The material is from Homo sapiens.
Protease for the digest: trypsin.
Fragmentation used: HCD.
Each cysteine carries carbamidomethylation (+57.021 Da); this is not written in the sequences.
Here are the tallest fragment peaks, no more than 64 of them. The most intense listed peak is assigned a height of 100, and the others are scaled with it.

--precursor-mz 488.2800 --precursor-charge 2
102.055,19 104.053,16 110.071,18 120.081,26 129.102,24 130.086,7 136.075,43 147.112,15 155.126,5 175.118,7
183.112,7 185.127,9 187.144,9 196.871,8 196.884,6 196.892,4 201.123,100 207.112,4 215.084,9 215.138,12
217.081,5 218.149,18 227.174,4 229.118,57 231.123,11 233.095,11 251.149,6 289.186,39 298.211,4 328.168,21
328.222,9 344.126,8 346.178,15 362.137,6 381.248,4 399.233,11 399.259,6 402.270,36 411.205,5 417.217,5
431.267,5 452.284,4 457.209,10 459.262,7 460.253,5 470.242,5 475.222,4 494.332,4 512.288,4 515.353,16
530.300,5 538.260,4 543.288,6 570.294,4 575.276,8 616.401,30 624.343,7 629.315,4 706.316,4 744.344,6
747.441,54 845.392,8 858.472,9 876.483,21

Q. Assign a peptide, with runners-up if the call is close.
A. VEMTIIAAK
Chance of being right: 0.99

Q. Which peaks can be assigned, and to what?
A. imm E = 102.055 | imm M = 104.053 | y1-H2O = 129.102 | y1-NH3 = 130.086 | y1 = 147.112 | internal IA = 185.127 | internal TI-CO = 187.144 | a2 = 201.123 | internal MT-H2O = 215.084 | internal TI = 215.138 | y2 = 218.149 | internal II = 227.174 | b2 = 229.118 | internal MT = 233.095 | y3 = 289.186 | internal IIA = 298.211 | internal MTI-H2O = 328.168 | internal TII = 328.222 | internal EMT-H2O = 344.126 | internal MTI = 346.178 | internal EMT = 362.137 | internal TIIA = 399.259 | y4 = 402.270 | internal MTII = 459.262 | internal EMTI = 475.222 | y5 = 515.353 | y6 = 616.401 | y7 = 747.441 | y8-H2O = 858.472 | y8 = 876.483
Looks chimeric with: RELPQMMDEVGR, charge 3, m/z 487.57; its peaks: y1 = 175.118 | b3 = 399.233 | y4 = 460.253 | y5 = 575.276 | b5 = 624.343 | y6 = 706.316